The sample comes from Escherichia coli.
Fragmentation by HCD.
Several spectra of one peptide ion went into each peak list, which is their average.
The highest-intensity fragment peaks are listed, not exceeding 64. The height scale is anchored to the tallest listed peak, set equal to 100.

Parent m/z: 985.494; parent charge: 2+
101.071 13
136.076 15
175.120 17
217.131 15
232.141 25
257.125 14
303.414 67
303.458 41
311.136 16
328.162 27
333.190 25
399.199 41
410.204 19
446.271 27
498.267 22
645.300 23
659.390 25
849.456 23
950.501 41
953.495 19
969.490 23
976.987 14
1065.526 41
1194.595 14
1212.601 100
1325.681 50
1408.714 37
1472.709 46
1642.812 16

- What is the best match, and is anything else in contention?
  AGAQAVM[+15.9949]IFDTW[+3.9949]GGVLTGR (99%)

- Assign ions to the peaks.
  a2 at 101.07 | y1 at 175.12 | y2 at 232.14 | internal GAQ at 257.13 | b4-NH3 at 311.14 | b4 at 328.16 | y3 at 333.19 | b5 at 399.20 | y4 at 446.27 | b6 at 498.27 | b7 at 645.30 | y7 at 659.39 | y8 at 849.46 | y9 at 950.50 | precursor-CH4SO++ at 953.50 | precursor-NH3++ at 976.99 | y10 at 1065.53 | y11-H2O at 1194.60 | y11 at 1212.60 | y12 at 1325.68 | y13-CH4SO at 1408.71 | y13 at 1472.71 | y15 at 1642.81

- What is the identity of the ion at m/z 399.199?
  For m/z 399.199, the assignment is b5: the first 5 residues (AGAQA), charge 1+.